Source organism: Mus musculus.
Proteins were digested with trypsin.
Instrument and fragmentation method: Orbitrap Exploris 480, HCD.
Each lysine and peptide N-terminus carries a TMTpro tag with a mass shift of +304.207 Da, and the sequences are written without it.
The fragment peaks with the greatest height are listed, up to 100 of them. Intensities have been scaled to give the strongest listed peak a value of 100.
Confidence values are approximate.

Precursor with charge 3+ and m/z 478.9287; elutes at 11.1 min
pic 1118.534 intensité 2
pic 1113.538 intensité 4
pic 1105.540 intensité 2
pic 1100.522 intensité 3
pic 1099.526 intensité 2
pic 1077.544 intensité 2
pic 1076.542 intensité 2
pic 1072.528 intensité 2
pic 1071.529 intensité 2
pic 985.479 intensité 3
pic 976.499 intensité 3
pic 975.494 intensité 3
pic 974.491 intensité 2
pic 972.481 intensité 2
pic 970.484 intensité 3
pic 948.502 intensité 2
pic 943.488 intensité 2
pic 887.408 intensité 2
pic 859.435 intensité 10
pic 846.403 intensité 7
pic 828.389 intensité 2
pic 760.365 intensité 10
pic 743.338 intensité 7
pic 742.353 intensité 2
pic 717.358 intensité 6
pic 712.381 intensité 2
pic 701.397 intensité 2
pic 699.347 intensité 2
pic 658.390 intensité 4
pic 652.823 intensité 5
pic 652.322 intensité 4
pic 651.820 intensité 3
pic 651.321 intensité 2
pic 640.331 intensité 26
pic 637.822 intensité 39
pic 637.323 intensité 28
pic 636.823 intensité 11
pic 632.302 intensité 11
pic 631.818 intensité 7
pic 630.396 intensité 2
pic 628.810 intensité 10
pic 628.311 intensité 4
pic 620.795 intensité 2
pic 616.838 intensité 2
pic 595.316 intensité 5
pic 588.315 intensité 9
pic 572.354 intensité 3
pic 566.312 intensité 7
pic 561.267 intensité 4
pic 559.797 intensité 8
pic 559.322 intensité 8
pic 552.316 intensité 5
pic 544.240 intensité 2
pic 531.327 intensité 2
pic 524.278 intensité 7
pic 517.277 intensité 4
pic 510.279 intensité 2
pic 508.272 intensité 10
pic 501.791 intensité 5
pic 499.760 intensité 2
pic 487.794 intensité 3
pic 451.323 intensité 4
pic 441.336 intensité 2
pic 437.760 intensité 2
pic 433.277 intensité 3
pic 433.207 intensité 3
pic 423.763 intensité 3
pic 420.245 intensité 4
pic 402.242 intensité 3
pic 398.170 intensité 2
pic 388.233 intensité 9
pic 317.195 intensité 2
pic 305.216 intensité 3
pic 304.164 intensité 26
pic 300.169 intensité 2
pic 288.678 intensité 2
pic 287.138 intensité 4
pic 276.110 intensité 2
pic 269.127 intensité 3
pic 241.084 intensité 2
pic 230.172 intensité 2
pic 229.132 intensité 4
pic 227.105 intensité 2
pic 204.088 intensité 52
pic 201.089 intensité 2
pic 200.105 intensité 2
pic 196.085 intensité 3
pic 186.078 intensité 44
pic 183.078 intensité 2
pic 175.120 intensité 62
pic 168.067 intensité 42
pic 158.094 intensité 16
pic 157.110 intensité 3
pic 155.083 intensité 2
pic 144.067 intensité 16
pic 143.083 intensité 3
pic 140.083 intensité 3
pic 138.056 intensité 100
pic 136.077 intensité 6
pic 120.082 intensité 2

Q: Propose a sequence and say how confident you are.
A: DRVQAQEER (prob. 99%)

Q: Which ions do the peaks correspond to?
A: 157.110: y(1)-H2O | 158.094: y(1)-NH3 | 175.120: y(1) | 287.138: y(2)-NH3 | 288.678: b(2) 2+ | 304.164: y(2) | 305.216: intact tag | 402.242: b(4) 2+ | 420.245: b(1) | 433.207: y(3) | 437.760: b(5) 2+ | 499.760: y(8)-NH3 2+ | 501.791: b(6) 2+ | 508.272: y(8) 2+ | 544.240: y(4)-NH3 | 559.322: b(2)-NH3 | 561.267: y(4) | 566.312: b(7) 2+ | 632.302: y(5) | 658.390: b(3)-NH3 | 742.353: y(6)-H2O | 743.338: y(6)-NH3 | 760.365: y(6) | 859.435: y(7)